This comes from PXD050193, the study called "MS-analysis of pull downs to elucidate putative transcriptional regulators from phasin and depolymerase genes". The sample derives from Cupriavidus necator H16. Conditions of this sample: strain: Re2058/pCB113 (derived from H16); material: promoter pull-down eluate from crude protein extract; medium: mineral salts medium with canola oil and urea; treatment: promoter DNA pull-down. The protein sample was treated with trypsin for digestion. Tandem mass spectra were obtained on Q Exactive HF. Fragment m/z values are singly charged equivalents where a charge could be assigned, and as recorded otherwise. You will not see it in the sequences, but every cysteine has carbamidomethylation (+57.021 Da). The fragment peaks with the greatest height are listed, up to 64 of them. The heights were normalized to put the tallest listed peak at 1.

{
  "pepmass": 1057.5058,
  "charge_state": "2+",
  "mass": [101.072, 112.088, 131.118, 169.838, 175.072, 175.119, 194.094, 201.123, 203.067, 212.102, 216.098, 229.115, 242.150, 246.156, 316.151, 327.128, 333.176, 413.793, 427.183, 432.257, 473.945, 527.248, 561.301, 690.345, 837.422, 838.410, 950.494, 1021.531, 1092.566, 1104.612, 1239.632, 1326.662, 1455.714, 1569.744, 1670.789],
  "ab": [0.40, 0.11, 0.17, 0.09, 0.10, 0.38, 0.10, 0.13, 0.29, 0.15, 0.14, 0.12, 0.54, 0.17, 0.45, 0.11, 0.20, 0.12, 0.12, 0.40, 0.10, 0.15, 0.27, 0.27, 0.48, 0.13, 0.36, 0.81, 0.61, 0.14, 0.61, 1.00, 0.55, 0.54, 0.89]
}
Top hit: SDLQTNESFAALFEESVAR, 99%
Modified residues: none | Chemical formula: C91H140N24O34 | Explained intensity: 86% | Backbone bonds with an ion: 16 of 18 | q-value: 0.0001 | From protein: 30S ribosomal protein S1 (rpsA, Q0KDH6) | Taxon: Cupriavidus necator | Measured neutral mass: 2112.997 Da | Order not fixed by the main ion series: S1-D2, S16-V17
Fragment assignments: 101.072 is imm(Q), 112.088 is imm(R-NH3), 175.072 is a2+, 175.119 is y1+, 203.067 is b2+, 216.098 is internal TN, 242.150 is internal LQ, 246.156 is y2+, 316.151 is b3+, 427.183 is b4-NH3+, 432.257 is y4+, 527.248 is b5-H2O+, 561.301 is y5+, 690.345 is y6+, 837.422 is y7+, 950.494 is y8+, 1021.531 is y9+, 1092.566 is y10+, 1239.632 is y11+, 1326.662 is y12+, 1455.714 is y13+, 1569.744 is y14+, 1670.789 is y15+